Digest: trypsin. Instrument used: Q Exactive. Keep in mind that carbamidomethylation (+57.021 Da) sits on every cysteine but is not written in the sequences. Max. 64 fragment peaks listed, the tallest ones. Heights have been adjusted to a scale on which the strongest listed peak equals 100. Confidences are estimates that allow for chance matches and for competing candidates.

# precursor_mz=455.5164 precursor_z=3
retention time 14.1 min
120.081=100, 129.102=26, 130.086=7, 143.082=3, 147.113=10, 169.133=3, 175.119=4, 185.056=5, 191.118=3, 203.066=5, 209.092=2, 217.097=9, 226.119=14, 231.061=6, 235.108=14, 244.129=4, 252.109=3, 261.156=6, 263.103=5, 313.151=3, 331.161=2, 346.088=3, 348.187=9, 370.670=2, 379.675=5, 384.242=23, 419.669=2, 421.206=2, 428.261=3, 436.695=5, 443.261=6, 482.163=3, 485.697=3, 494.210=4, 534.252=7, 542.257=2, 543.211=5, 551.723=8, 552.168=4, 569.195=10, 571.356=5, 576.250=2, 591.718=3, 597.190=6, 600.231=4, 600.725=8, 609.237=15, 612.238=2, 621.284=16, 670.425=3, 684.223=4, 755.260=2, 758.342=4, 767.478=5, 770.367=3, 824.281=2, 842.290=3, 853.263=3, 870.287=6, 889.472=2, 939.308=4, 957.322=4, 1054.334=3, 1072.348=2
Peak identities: Imm-F (120.081), y1-H2O (129.102), y1-NH3 (130.086), y1 (147.113), internal-DD-CO (203.066), internal-DD (231.061), a2 (235.108), y2-NH3 (244.129), internal-NH (252.109), y2 (261.156), b2 (263.103), y3-NH3 (331.161), internal-DDD (346.088), y3 (348.187), y7-H2O^2 (370.670), y7^2 (379.675), y8^2 (436.695), internal-DDNH (482.163), y9-NH3^2 (485.697), y9^2 (494.210), y5 (534.252), y10-NH3^2 (543.211), y10^2 (551.723), y11-H2O^2 (600.231), y11^2 (609.237), y6 (621.284), y7 (758.342)
Top candidate: FDDDNHSGESNK (prob. 0.99)
Modified residues: none
Chemical formula: C54H77N17O25
Share of listed intensity explained: 62%
Bonds covered: 10 of 11
Order taken from the database: G8-E9